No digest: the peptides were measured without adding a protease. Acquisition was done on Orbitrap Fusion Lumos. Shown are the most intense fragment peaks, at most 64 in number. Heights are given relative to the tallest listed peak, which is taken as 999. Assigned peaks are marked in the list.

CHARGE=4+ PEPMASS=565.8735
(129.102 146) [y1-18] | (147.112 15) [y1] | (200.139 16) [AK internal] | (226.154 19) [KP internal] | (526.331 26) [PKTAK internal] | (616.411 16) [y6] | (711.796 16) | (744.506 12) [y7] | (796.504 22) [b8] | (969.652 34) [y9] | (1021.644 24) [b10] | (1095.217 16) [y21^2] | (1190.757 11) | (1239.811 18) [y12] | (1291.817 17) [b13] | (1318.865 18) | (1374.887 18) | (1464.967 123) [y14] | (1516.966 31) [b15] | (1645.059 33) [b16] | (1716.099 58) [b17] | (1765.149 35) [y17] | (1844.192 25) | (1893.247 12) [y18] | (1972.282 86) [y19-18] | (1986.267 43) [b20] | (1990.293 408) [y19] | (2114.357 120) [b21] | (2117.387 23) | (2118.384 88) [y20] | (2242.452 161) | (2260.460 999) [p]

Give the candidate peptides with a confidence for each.
AAKPKTAKPKAAKPKKAAAKKK (very high)